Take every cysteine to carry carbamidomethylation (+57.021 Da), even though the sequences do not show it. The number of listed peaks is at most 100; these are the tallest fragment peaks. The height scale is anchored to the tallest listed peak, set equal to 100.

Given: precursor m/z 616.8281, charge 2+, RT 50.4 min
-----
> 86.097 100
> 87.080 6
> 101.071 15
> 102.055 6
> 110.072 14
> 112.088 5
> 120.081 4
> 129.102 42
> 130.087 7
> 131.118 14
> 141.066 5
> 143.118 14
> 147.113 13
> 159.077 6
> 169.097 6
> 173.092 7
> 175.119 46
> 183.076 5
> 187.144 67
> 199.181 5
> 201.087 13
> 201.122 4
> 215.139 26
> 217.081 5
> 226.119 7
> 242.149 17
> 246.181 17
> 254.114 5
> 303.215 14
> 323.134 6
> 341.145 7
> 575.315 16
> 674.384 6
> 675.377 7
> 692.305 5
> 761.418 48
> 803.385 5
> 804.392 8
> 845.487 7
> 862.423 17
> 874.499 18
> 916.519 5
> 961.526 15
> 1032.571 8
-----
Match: EAASLSVSELAR (near certain)
Molecular formula: C51H89N15O20
Calculated mass: 1231.6408 Da
Share of listed intensity explained: 48%
Cleavages seen: 7 of 11
Stretches of unproven order: E1-A2, S8-A11
Peaks accounted for: [(86.097, "imm(L/I)"), (102.055, "a1"), (112.088, "imm(R-NH3)"), (141.066, "internal-AS-H2O"), (159.077, "internal-AS"), (173.092, "a2"), (175.119, "y1"), (183.076, "b2-H2O"), (201.087, "b2"), (201.122, "internal-SL"), (217.081, "internal-SE"), (254.114, "b3-H2O"), (341.145, "b4-H2O"), (575.315, "y5"), (674.384, "y6"), (761.418, "y7"), (874.499, "y8"), (961.526, "y9"), (1032.571, "y10")]

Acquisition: The sample was taken from Microbacterium sp. Sample conditions: strain: HG3. The protease here was trypsin. Note that the instrument was Q Exactive HF.